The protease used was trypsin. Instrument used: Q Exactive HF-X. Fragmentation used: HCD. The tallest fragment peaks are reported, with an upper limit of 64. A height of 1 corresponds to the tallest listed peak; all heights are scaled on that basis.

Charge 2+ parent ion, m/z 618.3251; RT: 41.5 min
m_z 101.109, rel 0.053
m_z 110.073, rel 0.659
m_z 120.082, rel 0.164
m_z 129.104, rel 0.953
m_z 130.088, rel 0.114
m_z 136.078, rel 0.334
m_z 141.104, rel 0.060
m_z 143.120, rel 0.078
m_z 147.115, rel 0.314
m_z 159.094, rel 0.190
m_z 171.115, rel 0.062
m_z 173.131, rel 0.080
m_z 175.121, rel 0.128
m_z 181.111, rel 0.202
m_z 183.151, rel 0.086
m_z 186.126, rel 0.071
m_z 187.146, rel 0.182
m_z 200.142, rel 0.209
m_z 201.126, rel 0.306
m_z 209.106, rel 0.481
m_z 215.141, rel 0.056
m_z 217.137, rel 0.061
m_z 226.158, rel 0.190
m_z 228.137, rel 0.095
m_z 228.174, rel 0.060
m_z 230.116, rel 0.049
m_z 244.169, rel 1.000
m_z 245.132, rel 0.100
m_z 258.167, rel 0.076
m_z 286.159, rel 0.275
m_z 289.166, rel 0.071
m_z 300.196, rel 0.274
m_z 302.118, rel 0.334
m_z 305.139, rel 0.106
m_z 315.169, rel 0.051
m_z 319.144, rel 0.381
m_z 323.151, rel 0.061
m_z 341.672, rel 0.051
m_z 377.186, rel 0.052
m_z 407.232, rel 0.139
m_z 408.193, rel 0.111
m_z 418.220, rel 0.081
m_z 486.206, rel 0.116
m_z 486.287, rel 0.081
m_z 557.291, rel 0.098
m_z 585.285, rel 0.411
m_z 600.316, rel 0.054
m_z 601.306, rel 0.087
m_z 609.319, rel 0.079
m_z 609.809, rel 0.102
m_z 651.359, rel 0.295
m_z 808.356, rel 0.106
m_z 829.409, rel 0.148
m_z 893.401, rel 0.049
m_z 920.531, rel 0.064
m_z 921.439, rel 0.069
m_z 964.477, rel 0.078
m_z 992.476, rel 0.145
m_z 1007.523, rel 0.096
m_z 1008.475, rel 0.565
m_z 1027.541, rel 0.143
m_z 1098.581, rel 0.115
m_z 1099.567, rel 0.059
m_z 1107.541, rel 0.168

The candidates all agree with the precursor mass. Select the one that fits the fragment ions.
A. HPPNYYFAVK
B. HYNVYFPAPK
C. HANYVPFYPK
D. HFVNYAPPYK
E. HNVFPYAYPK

HANYVPFYPK (C).

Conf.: 99%
Ion assignments: [(244.169, "y2"), (129.104, "y1-H2O"), (110.073, "immonium H"), (209.106, "b2"), (585.285, "b5"), (136.078, "immonium Y"), (147.115, "y1"), (651.359, "y5"), (181.111, "a2"), (226.158, "y2-H2O"), (120.082, "immonium F"), (829.409, "b7"), (992.476, "b8"), (1027.541, "y8"), (407.232, "y3"), (1098.581, "y9"), (130.088, "y1-NH3"), (305.139, "b3-H2O"), (609.809, "precursor-NH3++"), (245.132, "int. PF"), (557.291, "a5"), (609.319, "precursor-H2O++"), (964.477, "a8"), (217.137, "int. PF-CO"), (323.151, "b3"), (101.109, "immonium K"), (377.186, "int. NYV"), (341.672, "b6++")]